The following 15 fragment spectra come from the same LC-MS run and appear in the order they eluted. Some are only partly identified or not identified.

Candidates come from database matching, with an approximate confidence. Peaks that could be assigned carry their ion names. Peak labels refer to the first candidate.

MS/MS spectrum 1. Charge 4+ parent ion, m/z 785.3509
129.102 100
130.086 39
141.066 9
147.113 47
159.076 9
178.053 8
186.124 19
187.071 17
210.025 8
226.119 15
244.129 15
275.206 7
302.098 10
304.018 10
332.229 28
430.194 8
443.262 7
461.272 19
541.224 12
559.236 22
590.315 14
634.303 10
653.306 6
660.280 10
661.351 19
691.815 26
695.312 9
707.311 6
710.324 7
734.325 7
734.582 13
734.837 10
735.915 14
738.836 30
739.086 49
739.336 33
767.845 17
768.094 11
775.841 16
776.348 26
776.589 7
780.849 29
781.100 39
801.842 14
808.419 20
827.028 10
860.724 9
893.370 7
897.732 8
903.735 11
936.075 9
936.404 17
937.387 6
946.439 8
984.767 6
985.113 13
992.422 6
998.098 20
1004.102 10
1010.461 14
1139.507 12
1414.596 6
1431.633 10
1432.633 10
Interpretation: unknown
Observed mass: 3137.374 Da

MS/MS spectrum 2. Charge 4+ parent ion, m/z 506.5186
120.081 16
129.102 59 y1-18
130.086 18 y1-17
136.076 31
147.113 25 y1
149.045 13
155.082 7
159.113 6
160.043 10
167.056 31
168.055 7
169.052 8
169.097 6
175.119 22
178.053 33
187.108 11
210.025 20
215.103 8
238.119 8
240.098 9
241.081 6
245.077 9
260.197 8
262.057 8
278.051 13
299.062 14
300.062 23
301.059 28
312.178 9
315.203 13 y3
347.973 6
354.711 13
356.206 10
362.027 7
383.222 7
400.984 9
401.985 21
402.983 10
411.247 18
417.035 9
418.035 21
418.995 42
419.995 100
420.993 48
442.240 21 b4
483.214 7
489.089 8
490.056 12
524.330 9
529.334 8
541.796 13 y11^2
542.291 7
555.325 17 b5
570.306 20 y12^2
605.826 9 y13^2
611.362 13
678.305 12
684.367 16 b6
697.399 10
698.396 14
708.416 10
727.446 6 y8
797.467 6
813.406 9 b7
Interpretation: IRGDLEEAGPEEGKGGLPAK
How sure: probable, 90%
Elemental formula: C86H143N25O31; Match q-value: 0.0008; Observed mass: 2022.045 Da
Looks chimeric with: QEYDESGPSIVHR, charge 3, m/z 506.24; its peaks: y1 175.119, y2 312.178, y3 411.247, y4 524.330, y5 611.362, y6 708.416

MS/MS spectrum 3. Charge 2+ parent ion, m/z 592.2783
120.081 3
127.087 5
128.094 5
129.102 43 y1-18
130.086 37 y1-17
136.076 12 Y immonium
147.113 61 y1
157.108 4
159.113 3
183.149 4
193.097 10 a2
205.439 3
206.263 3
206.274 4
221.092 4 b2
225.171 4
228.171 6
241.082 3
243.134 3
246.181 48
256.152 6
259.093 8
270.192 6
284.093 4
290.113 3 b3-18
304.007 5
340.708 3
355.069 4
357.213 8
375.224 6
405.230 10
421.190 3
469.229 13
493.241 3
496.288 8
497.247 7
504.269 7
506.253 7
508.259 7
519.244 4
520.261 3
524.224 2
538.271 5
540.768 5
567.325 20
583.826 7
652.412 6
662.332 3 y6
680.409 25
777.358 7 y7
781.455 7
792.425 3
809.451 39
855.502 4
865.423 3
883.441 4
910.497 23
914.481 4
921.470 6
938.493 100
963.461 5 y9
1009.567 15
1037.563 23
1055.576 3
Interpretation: GYSVDVDTEAK
How sure: probable, 90%
Elemental formula: C50H78N12O21; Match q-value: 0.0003; Observed mass: 1182.542 Da
Looks chimeric with: RLPEAIEEVK, charge 2, m/z 592.34; its peaks: y2 246.181, b2 270.192, y3 375.224, b4 496.288, y4 504.269, b5 567.325, b6 680.409, b7 809.451, y8 914.481, b8 938.493, b9 1037.563

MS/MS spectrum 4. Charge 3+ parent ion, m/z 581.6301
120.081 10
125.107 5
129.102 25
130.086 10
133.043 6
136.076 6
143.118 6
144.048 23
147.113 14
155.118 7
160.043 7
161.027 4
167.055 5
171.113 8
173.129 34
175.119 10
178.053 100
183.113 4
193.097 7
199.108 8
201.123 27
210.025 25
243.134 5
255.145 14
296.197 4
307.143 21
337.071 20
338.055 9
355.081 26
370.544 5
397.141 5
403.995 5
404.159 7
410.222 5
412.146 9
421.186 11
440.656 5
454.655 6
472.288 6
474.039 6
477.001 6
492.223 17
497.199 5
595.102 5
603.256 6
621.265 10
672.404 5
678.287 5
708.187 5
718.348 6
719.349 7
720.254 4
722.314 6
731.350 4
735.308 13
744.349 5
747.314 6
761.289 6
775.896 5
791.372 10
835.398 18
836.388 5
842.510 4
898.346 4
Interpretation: none found
Observed mass: 1741.868 Da

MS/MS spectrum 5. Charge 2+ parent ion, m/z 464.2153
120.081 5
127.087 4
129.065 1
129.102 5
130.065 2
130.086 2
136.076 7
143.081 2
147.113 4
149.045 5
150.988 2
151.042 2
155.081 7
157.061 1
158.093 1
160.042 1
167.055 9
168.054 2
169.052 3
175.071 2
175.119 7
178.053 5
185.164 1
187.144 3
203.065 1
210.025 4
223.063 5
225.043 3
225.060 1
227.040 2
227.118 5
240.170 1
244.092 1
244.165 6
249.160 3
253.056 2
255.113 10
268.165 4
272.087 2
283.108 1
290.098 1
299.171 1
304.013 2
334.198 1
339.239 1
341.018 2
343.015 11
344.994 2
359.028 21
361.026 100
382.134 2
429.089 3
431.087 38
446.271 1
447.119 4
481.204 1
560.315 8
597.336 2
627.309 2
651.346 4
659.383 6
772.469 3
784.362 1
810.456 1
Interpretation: unknown
Observed mass: 926.416 Da

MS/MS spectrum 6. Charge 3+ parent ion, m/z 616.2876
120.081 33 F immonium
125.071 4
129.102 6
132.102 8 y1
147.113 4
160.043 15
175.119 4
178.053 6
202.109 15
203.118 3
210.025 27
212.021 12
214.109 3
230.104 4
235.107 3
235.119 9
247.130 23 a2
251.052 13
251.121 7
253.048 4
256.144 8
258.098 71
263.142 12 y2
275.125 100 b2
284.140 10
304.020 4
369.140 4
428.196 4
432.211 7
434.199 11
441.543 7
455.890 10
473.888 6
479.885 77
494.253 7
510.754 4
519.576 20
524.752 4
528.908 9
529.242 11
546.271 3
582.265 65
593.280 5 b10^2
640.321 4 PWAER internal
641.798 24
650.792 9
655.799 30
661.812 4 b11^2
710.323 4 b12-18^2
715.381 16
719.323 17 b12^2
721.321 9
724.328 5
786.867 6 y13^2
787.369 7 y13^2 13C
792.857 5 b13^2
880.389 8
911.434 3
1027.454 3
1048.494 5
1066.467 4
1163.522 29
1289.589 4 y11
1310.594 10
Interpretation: HHPWAERPSSHDFMI
How sure: confident, 99%
Elemental formula: C83H115N25O22S; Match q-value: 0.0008; Observed mass: 1845.841 Da

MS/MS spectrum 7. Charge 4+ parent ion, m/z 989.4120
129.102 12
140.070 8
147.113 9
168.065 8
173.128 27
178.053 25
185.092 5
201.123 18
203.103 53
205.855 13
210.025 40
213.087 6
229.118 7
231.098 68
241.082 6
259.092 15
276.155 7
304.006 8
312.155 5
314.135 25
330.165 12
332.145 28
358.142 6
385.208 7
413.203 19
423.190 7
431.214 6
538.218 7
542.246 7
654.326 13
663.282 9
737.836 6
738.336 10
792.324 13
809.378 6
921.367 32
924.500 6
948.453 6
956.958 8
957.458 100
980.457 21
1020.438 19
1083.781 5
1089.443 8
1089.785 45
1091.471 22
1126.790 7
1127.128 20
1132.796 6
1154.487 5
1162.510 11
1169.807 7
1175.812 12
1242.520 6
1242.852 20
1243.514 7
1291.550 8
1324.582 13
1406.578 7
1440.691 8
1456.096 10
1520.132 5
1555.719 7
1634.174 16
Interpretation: no reliable match
Observed mass: 3953.619 Da

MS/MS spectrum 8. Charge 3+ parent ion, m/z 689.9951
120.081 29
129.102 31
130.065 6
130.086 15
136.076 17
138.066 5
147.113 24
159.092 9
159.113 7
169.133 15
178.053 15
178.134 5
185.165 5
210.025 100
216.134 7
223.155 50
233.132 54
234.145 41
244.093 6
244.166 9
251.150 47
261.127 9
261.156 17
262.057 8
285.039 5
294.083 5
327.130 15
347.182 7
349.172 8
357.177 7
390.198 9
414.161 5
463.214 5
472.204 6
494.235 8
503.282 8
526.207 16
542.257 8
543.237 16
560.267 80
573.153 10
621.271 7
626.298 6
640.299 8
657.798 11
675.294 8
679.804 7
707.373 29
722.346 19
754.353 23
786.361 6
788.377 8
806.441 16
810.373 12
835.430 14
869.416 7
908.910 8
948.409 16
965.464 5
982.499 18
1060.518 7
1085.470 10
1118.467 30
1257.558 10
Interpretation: no confident match
Observed mass: 2066.963 Da

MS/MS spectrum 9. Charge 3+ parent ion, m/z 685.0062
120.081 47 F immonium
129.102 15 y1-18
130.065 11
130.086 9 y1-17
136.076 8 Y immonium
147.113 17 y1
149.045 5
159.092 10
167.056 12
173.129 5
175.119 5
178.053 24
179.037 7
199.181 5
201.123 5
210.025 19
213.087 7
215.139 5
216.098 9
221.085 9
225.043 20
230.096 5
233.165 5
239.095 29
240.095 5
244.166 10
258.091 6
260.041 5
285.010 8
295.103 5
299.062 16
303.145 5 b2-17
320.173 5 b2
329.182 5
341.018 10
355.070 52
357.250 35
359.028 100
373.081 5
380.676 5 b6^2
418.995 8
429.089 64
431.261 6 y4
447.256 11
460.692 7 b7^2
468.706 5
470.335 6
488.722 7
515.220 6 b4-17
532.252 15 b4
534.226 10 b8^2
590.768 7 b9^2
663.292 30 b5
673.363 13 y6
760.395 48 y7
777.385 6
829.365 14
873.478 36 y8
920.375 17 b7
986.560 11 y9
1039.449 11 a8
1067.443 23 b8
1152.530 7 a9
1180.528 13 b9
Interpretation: YRPDMPC(cam)FLLSNQNAVK
How sure: confident, 99%
Elemental formula: C90H141N25O26S2; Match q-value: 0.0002; Observed mass: 2051.997 Da

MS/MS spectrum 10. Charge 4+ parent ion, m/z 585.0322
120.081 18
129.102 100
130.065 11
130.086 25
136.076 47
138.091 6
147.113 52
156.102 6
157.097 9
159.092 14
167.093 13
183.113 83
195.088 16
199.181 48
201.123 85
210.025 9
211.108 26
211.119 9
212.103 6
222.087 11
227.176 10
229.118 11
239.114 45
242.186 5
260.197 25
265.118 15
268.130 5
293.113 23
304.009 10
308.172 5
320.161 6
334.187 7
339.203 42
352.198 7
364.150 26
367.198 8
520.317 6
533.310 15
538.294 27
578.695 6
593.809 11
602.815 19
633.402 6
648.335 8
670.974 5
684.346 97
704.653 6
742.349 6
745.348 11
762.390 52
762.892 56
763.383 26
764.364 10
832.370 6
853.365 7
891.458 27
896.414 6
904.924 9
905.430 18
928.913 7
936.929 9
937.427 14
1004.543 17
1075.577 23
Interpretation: unassigned
Observed mass: 2336.100 Da
Several fragments fit a peptide of similar m/z: EVGVYEALKDDSWLK, charge 3, m/z 584.63; its peaks: y1 147.113, b2 229.118, y2 260.197, y4 533.310, y5 648.335, y7 891.458, y8 1004.543, y9 1075.577

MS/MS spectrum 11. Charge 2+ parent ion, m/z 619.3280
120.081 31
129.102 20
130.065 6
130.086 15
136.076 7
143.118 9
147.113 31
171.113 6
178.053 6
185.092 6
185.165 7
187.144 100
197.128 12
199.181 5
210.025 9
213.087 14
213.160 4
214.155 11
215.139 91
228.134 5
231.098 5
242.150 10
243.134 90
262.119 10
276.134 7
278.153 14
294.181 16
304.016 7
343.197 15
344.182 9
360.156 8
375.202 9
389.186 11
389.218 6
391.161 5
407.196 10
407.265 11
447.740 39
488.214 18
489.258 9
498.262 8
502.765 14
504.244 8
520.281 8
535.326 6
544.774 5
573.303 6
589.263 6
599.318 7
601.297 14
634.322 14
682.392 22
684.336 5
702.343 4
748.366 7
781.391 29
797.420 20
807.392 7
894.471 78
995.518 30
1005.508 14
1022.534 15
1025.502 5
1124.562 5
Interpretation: no reliable match
Observed mass: 1236.641 Da

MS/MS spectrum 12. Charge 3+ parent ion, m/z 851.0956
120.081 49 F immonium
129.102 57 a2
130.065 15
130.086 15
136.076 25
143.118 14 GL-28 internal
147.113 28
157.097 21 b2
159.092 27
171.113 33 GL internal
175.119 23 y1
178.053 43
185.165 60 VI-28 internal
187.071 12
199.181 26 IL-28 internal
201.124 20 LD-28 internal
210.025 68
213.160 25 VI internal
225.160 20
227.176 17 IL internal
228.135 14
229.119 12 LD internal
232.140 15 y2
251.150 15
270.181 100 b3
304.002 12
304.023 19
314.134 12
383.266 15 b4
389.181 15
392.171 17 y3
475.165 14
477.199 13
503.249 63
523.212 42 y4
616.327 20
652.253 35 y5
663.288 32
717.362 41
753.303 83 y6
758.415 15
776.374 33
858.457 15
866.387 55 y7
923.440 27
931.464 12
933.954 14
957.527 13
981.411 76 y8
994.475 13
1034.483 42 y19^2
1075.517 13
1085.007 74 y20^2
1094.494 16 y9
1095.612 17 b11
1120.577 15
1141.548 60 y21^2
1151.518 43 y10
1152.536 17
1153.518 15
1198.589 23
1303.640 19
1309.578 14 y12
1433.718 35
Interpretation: GVILTSDRPGVFSAGLDLTEMC(cam)GR
How sure: confident, 99%
Elemental formula: C108H179N31O36S2; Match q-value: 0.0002; Observed mass: 2550.265 Da

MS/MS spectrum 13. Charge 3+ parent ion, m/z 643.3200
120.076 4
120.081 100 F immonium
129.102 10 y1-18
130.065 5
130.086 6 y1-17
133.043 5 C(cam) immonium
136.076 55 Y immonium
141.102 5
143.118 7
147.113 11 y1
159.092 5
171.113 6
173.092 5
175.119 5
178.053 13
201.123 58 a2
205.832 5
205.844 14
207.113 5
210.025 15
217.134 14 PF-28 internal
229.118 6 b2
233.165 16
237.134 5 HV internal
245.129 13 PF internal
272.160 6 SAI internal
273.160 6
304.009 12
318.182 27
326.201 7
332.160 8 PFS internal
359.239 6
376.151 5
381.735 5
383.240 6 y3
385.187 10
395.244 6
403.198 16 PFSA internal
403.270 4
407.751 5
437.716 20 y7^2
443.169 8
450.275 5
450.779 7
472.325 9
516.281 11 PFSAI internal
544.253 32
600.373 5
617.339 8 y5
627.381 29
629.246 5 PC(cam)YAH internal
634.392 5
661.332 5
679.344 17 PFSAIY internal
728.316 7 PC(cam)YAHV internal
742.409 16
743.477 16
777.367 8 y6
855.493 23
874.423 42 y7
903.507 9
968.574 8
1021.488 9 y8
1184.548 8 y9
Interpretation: DIPFSAIYFPC(cam)YAHVK
How sure: confident, 98%
Elemental formula: C93H130N20O23S; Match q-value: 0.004; Observed mass: 1926.938 Da

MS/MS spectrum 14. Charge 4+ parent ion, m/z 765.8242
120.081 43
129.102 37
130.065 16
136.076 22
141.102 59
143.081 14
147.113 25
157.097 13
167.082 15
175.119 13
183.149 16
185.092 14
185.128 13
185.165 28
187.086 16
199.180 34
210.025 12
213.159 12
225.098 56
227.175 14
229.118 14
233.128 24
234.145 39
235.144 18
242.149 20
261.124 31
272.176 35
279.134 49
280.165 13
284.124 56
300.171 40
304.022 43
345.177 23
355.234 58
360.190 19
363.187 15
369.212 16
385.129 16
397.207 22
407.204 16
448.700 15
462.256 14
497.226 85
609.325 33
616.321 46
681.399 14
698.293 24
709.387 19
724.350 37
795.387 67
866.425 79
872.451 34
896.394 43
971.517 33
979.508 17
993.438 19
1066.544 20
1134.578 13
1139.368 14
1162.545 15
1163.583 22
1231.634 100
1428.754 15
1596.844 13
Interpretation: no reliable match
Observed mass: 3059.268 Da
Several fragments fit a peptide of similar m/z: IWPYVYTLFSNK, charge 2, m/z 765.91; its peaks: y1 147.113, b2 300.171, y6 709.387, y7 872.451, y8 971.517, y9 1134.578, y10 1231.634

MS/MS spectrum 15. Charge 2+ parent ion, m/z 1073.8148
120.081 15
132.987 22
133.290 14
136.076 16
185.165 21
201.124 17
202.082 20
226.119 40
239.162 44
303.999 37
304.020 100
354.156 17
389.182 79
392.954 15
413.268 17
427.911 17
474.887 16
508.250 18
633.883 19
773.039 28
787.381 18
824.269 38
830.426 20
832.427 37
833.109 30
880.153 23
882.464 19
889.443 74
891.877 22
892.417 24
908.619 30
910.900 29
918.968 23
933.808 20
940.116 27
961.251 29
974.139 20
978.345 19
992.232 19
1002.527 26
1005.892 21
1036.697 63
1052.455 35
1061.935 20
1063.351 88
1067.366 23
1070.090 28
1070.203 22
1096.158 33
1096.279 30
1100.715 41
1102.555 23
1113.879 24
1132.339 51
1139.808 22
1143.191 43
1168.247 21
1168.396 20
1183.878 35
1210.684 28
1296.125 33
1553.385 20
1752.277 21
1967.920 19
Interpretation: none found
Observed mass: 2145.615 Da

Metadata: organism=Homo sapiens. Single-cell label-free proteomics compared human oocytes at the germinal vesicle (immature) stage with metaphase II oocytes matured in vitro or in vivo, to describe protein changes during maturation and heterogeneity of in vitro matured oocytes. Several oocytes were often taken from the same donor. Experimental condition: material: oocyte (single cell); time: metaphase II; treatment: in vitro maturation. Digestion of the proteins employed trypsin. For these measurements the instrument was Q Exactive HF and fragmentation was done by HCD.